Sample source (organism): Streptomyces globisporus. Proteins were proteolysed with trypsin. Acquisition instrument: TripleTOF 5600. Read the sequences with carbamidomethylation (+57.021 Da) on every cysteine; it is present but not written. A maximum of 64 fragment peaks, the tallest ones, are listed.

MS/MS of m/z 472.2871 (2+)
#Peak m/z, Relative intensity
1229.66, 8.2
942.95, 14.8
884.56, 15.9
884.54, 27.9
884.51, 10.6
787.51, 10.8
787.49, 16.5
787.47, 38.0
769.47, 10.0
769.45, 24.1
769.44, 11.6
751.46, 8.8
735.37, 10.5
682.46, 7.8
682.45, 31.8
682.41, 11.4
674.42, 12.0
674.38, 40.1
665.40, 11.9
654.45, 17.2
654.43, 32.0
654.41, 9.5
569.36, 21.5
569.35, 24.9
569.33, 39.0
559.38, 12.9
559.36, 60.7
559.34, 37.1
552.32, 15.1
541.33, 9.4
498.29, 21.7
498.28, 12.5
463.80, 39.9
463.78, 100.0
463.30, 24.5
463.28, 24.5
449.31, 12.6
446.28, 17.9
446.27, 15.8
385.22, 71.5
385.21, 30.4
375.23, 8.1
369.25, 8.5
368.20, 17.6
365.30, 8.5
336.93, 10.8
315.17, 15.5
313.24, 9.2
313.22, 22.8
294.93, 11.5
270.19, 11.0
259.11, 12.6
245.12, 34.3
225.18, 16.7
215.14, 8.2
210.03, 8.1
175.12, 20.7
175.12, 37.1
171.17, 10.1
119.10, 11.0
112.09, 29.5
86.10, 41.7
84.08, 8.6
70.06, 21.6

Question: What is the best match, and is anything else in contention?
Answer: RIDLAISR
Posterior probability: 0.99

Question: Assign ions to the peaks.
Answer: imm(L/I) at 86.10, imm(R-NH3) at 112.09, y1 at 175.12, y2-NH3 at 245.12, b2 at 270.19, y3 at 375.23, b3 at 385.22, y4 at 446.27, prec-H2O++ at 463.28, prec-NH3++ at 463.78, b5-NH3 at 552.32, y5 at 559.36, b5 at 569.35, a6 at 654.43, b6-NH3 at 665.40, y6 at 674.38, b6 at 682.41, b7 at 769.45, y7 at 787.47

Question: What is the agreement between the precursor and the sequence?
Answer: Calculated m/z: 472.2878; error: -1.5 ppm.

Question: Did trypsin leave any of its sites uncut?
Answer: Total missed: 1 (after R1).

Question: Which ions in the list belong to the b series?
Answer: b2, b3, b5, b6 and b7.